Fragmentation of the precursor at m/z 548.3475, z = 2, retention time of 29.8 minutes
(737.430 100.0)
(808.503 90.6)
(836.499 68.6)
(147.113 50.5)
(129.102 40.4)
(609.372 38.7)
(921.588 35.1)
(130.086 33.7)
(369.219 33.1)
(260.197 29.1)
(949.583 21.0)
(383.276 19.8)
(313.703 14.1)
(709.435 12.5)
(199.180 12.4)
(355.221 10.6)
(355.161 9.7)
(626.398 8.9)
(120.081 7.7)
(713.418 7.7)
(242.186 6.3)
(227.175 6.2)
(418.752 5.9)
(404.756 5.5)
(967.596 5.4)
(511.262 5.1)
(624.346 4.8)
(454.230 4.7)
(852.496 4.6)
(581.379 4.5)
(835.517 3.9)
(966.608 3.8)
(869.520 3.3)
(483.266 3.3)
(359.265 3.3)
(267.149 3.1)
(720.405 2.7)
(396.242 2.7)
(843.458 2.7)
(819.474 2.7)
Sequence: LLRPEQVLK (confidence 0.99)
Molecular formula: C50H90N14O13
Calculated monoisotopic mass: 1094.6812 Da
Backbone bonds with an ion: 6 of 8
Precursor neutral mass: 1094.680 Da
Ions assigned: y1 = 147.113, y2 = 260.197, y3 = 359.265, y6 = 713.418, y7 = 869.520, b2 = 227.175, b3 = 383.276, b5 = 609.372, b6 = 737.430, b6(2+) = 369.219, b7 = 836.499, b7(2+) = 418.752, b8 = 949.583, y1-H2O = 129.102, y1-NH3 = 130.086, y2-H2O = 242.186, y7-NH3 = 852.496, b6-NH3 = 720.405, b7-NH3 = 819.474, a2 = 199.180, a5 = 581.379, a6 = 709.435, a7 = 808.503, a8 = 921.588, internal-PEQ = 355.161, internal-PEQV = 454.230, internal-RPEQ = 511.262

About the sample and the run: Sample conditions: run type: standard. Precursors were fragmented using HCD. Source: synthetic peptides.